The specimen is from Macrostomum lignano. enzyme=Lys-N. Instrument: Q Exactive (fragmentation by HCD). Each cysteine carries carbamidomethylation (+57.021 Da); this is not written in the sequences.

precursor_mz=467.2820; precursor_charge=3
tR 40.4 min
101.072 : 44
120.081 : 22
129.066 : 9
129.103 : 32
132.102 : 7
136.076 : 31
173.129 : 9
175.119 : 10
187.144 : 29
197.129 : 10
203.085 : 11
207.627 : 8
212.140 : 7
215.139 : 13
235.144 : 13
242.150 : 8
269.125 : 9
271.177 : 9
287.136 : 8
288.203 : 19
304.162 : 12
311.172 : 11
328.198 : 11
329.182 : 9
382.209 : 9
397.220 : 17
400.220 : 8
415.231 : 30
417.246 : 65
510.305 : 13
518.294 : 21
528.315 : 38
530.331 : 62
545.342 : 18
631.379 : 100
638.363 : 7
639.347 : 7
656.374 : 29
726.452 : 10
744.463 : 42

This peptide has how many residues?
Length: 12 residues.

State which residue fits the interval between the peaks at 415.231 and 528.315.
The residue mass of leucine or isoleucine (L/I) is 113.084, which matches the gap of 113.084.

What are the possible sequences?
KAQSLQLTIERL - very high, 99%

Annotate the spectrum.
101.072 immonium Q | 132.102 y1 | 187.144 internal LT-CO | 197.129 internal LT-H2O | 215.139 internal LT | 242.150 internal LQ | 269.125 internal AQS-H2O | 271.177 y2-NH3 | 287.136 internal AQS | 288.203 y2 | 311.172 b3-NH3 | 328.198 b3 | 329.182 internal QSL | 397.220 b4-H2O | 400.220 y3-NH3 | 415.231 b4 | 417.246 y3 | 510.305 b5-H2O | 528.315 b5 | 530.331 y4 | 631.379 y5 | 638.363 b6-H2O | 639.347 b6-NH3 | 656.374 b6 | 726.452 y6-H2O | 744.463 y6

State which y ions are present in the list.
y1, y2, y3, y4, y5 and y6.

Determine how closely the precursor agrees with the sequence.
By calculation the m/z is 467.2804, which means an error of +3.4 ppm.